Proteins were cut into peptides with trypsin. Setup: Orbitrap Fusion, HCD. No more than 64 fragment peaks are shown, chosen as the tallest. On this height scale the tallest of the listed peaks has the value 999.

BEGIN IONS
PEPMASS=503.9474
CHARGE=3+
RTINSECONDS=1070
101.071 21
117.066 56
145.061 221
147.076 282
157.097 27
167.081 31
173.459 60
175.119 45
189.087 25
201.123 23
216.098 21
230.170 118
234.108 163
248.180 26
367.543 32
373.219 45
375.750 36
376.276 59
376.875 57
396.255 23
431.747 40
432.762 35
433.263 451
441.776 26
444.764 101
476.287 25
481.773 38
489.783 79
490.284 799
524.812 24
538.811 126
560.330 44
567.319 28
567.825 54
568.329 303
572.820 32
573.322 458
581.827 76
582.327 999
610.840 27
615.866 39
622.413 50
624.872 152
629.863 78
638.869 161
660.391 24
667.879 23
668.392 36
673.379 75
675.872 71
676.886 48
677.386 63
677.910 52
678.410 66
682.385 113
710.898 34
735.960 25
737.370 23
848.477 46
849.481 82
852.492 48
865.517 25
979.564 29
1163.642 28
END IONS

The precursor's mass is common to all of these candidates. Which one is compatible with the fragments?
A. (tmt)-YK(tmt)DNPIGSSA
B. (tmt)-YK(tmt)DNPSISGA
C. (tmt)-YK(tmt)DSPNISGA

B, i.e. (tmt)-YK(tmt)DNPSISGA.

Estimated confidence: high
Assignments: 117.066 = internal-SG-CO; 145.061 = internal-SG; 147.076 = y2; 201.123 = internal-SI; 216.098 = y3-H2O; 230.170 = whole tag; 234.108 = y3; 375.750 = b2^2+; 433.263 = b3^2+; 481.773 = b4-NH3^2+; 490.284 = b4^2+; 538.811 = b5^2+; 573.322 = b6-H2O^2+; 582.327 = b6^2+; 629.863 = b7-H2O^2+; 638.869 = b7^2+; 673.379 = b8-H2O^2+; 682.385 = b8^2+; 710.898 = b9^2+; 865.517 = b3; 979.564 = b4; 1163.642 = b6